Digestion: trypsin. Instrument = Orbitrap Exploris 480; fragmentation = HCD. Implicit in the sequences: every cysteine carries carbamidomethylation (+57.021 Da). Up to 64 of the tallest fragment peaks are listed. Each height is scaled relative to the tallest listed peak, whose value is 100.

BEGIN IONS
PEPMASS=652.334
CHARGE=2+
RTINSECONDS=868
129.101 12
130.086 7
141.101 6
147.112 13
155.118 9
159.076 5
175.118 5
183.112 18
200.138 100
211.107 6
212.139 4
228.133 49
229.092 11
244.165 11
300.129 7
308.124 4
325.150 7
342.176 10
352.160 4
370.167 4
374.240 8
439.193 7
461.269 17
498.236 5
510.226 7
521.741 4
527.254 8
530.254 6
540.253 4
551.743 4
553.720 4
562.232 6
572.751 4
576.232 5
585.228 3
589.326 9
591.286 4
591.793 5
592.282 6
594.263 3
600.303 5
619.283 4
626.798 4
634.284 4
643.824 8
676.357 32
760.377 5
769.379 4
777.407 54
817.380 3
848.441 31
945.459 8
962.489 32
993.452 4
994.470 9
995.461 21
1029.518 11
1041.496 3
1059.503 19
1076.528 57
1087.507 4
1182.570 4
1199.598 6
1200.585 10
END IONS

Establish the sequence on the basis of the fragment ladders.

Taking the precursor at m/z 652.334 with its charge of 2+, we get a neutral mass of 1302.653 Da.

Here is the y series, read from the C-terminus and starting from water plus a proton (19.018):
y1 147.112: +128.094 = K
y3 374.240: +227.128 = a gap that may be A + R, or L/I + N, or Q + V (this step gives no order)
y4 461.269: +87.029 = S
y5 589.326: +128.057 = Q
y6 676.357: +87.031 = S
y7 777.407: +101.050 = T
y8 848.441: +71.034 = A
y9 962.489: +114.048 = N
y10 1076.528: +114.039 = N
Subtract the last y ion from the whole peptide (MH+): 227.13 = a gap that may be A + R, or L/I + N, or Q + V (this step gives no order)

For the b series, read from the N-terminus and start from a proton (1.007):
b2 228.133: +227.126 = a gap that may be A + R, or L/I + N, or Q + V (this step gives no order)
b3 342.176: +114.043 = N
b5 527.254: +185.078 = a gap that may be A + N, or G + Q (this step gives no order)

That gives [227.126]NNATSQS[227.128]K; these steps do not settle the rest.

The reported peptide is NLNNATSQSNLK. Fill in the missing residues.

- NL: calculated 227.127, observed 227.126
- NL: calculated 227.127, observed 227.128
The whole peptide comes to 1302.653 Da, against 1302.653 measured.

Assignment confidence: 99%
Explained peaks: 147.112: y_1 | 374.240: y_3 | 461.269: y_4 | 589.326: y_5 | 676.357: y_6 | 777.407: y_7 | 848.441: y_8 | 962.489: y_9 | 1076.528: y_10 | 228.133: b_2 | 342.176: b_3 | 527.254: b_5 | 129.101: y_1-H2O | 130.086: y_1-NH3 | 760.377: y_7-NH3 | 945.459: y_9-NH3 | 1059.503: y_10-NH3 | 530.254: y_10-NH3 2+ | 211.107: b_2-NH3 | 325.150: b_3-NH3 | 439.193: b_4-NH3 | 510.226: b_5-NH3 | 200.138: a_2 | 643.824: parent-NH3 2+ | 229.092: internal NN | 300.129: internal NNA